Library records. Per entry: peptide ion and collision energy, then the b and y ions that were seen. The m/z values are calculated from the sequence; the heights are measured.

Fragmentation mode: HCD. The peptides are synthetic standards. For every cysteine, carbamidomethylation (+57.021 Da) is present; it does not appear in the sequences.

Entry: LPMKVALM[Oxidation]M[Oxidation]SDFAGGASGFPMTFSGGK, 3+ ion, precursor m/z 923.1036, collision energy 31
147.113 16 y1+
204.134 8 y2+
211.144 17 b2+
261.156 11 y3+
348.188 29 y4+
412.702 9 y8++
470.280 5 b4+
495.256 23 y5+
569.348 7 b5+
596.304 23 y6+
625.303 25 b11++
640.385 13 b6+
734.356 5 b13++
753.469 11 b7+
824.397 100 y8+
971.466 12 y9+
1028.487 24 y10+
1115.519 28 y11+
1243.578 11 y13+
1300.599 25 y14+
1371.636 11 y15+

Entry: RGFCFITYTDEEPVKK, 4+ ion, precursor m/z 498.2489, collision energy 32
147.113 18 y1+
214.130 3 b2+
236.168 5 y4++
261.118 12 b4++
275.208 21 y2+
334.652 2 b5++
361.198 21 b3+
365.211 1 y6++
374.276 3 y3+
422.724 6 y7++
441.718 13 b7++
471.329 47 y4+
473.248 26 y8++
521.229 100 b4+
554.780 25 y9++
600.372 10 y5+
605.304 31 y10++
661.846 5 y11++
668.297 100 b5+
729.414 18 y6+
735.380 2 y12++
781.381 13 b6+
844.441 30 y7+
882.429 3 b7+
945.489 64 y8+
1045.492 1 b8+
1108.552 9 y9+
1209.600 5 y10+

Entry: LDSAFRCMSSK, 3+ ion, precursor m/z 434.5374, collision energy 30
147.113 39 y1+
229.118 20 b2+
234.145 20 y2+
321.177 10 y3+
458.212 10 y7++
493.731 16 y8++
537.247 89 y9++
594.760 100 y10++
612.248 3 y5+
915.418 6 y7+

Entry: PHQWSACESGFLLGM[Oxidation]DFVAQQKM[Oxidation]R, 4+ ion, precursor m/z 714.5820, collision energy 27
175.119 4 y1+
235.119 14 b2+
318.648 2 b5++
322.154 3 y2+
354.167 2 b6++
363.178 8 b3+
389.205 1 y6++
434.182 6 b7++
450.249 4 y3+
485.908 4 y12+++
498.703 9 b8++
512.274 3 y8++
523.602 7 y13+++
542.219 9 b9++
549.257 9 b4+
569.787 5 y9++
570.730 14 b10++
572.625 1 y14+++
578.308 3 y4+
636.289 6 b5+
643.305 9 y10++
644.264 21 b11++
671.816 100 y11++
700.806 14 b12++
706.366 8 y5+
707.326 21 b6+
717.001 2 y18+++
728.358 90 y12++
757.348 3 b13++
777.404 14 y6+
784.900 54 y13++
858.434 17 y14++
867.357 12 b7+
876.472 5 y7+
886.945 31 y15++
930.461 24 y16++
994.982 10 y17++
996.399 9 b8+
1023.540 4 y8+
1074.997 3 y18++
1083.431 4 b9+
1138.567 2 y9+
1140.453 16 b10+
1287.521 12 b11+
1342.624 2 y11+
1400.605 4 b12+
1455.708 1 y12+

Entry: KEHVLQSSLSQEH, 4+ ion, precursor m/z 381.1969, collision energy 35
156.077 100 y1+
198.106 2 b3++
247.640 2 b4++
250.609 4 y4++
258.145 2 b2+
285.119 17 y2+
304.182 6 b5++
368.211 9 b6++
395.204 8 b3+
411.727 7 b7++
413.178 4 y3+
455.243 3 b8++
456.237 2 b12+++
494.272 13 b4+
500.210 36 y4+
607.356 10 b5+
613.294 3 y5+
735.415 2 b6+
822.447 2 b7+

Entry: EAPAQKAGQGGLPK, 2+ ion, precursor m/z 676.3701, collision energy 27
147.113 1 y1+
201.087 2 b2+
244.166 26 y2+
298.140 1 b3+
357.250 1 y3+
369.177 1 b4+
414.271 1 y4+
428.256 1 y9++
471.293 2 y5+
492.285 2 y10++
497.235 2 b5+
527.804 1 y11++
554.791 1 b12++
576.330 100 y12++
599.351 1 y6+
611.849 12 y13++
625.330 1 b6+
656.373 7 y7+
696.367 2 b7+
727.410 12 y8+
753.389 1 b8+
855.505 8 y9+
881.448 1 b9+
983.563 3 y10+
995.490 1 b11+
1054.600 2 y11+
1108.575 7 b12+
1151.653 3 y12+

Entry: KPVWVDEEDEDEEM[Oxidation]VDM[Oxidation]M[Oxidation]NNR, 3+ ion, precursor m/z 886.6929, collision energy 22
175.119 14 y1+
226.155 4 b2+
289.162 14 y2+
325.223 12 b3+
349.141 3 y5++
403.205 19 y3+
406.655 9 y6++
456.189 14 y7++
511.303 7 b4+
529.707 27 y8++
549.759 3 b9++
550.240 22 y4+
594.228 17 y9++
610.371 11 b5+
614.280 5 b10++
658.749 6 y10++
671.794 14 b11++
697.276 22 y5+
716.263 4 y11++
725.398 5 b6+
736.315 16 b12++
800.836 28 b13++
812.303 100 y6+
854.441 4 b7+
874.354 42 b14++
911.371 40 y7+
923.888 14 b15++
981.401 9 b16++
983.483 8 b8+
1054.919 3 b17++
1058.406 20 y8+
1098.510 7 b9+
1187.449 7 y9+
1227.553 10 b10+
1342.580 11 b11+
1471.622 9 b12+
1600.665 7 b13+
1747.700 2 b14+

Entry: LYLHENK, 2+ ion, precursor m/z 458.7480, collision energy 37
147.113 25 y1+
261.156 50 y2+
264.132 26 y4++
277.155 38 b2+
320.674 11 y5++
390.198 43 y3+
402.206 8 y6++
527.257 100 y4+
640.341 53 y5+
656.340 3 b5+
803.405 27 y6+

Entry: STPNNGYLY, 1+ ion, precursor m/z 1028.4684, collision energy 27
295.165 2 y2+
514.226 3 b5+
571.247 4 b6+
629.293 3 y5+
734.310 8 b7+
743.336 2 y6+
840.389 100 y7+
847.394 8 b8+
941.436 2 y8+

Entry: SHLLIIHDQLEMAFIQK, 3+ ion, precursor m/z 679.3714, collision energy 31
147.113 31 y1+
225.098 100 b2+
275.171 10 y2+
338.182 41 b3+
388.255 6 y3+
451.266 21 b4+
465.264 8 b8++
529.293 21 b9++
535.324 11 y4+
564.350 9 b5+
585.835 8 b10++
650.356 75 b11++
677.434 12 b6+
680.340 47 y11++
715.877 22 b12++
736.882 9 y12++
737.401 21 y6+
751.395 46 b13++
793.424 11 y13++
849.966 34 y14++
866.444 11 y7+
881.471 40 b15++
906.508 59 y15++
929.520 24 b8+
979.528 10 y8+
1222.614 16 y10+

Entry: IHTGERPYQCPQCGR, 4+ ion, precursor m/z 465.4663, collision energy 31
175.119 11 y1+
196.589 4 y3++
232.140 17 y2+
251.150 65 b2+
309.145 27 y5++
347.685 7 b6++
352.198 8 b3+
361.517 3 b9+++
392.171 100 y3+
414.861 3 b10+++
477.743 29 b8++
520.230 28 y4+
541.773 58 b9++
583.247 11 y9++
617.282 57 y5+
621.788 27 b10++
670.314 4 b11++
777.313 4 y6+
954.479 5 b8+
1082.538 4 b9+

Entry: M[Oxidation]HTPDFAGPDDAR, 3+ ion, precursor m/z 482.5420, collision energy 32
175.119 12 y1+
181.095 2 y3++
246.156 64 y2+
285.102 32 b2+
287.135 73 y5++
299.618 5 b5++
315.646 22 y6++
351.164 1 y7++
361.183 24 y3+
373.152 3 b6++
386.149 43 b3+
408.671 5 b7++
437.182 2 b8++
476.210 44 y4+
573.263 56 y5+
598.229 43 b5+
630.284 100 y6+
701.321 22 y7+
745.297 38 b6+
816.334 4 b7+
848.390 1 y8+
873.356 3 b8+